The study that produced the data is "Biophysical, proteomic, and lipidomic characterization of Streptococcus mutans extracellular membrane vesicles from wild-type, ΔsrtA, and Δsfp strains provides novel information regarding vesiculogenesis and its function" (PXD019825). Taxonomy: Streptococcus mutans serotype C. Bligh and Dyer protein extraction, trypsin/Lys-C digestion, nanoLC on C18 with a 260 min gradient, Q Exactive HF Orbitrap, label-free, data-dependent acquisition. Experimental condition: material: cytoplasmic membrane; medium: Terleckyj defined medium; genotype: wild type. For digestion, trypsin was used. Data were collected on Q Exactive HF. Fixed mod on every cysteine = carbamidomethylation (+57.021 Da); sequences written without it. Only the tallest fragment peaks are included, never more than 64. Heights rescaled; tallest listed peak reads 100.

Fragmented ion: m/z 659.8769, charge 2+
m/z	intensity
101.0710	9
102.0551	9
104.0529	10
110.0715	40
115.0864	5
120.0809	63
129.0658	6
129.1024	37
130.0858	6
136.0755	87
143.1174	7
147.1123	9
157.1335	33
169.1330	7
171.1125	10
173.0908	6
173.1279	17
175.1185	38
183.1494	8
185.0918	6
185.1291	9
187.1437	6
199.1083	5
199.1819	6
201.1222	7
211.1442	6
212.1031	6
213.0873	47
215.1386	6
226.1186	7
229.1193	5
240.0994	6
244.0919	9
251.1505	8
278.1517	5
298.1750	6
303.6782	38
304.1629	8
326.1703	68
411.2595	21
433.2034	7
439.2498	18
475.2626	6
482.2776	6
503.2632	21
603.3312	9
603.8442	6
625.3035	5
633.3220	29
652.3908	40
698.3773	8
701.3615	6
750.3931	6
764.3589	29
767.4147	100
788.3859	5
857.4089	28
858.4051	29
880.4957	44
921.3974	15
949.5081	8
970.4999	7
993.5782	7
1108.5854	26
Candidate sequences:
1. LPDLIN[+0.9840]GIHAVR, probability 99%
PTMs: deamidation on N6
Error: -0.9 ppm
Backbone bonds with an ion: 8 of 11
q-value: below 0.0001
Protein match: Phospho-2-dehydro-3-deoxyheptonate aldolase (IGS65_009270, A0AAX1K274)
Location: 110-121
Protein's organism: Streptococcus mutans
Neutral mass: 1317.739 Da
Order taken from the database: G7-I8, H9-V11
Fragment matches:
- y(7), 767.4147
- b(3), 326.1703
- y(8), 880.4957
- immonium H, 110.0715
- y(6), 652.3908
- y(1), 175.1185
- a(4), 411.2595
- b(4), 439.2498
- y(11)^2, 603.3312
- a(2), 183.1494
- y(9), 993.5782
- y(4), 482.2776
- b(2), 211.1442
- y(7)-NH3, 750.3931
- a(3), 298.1750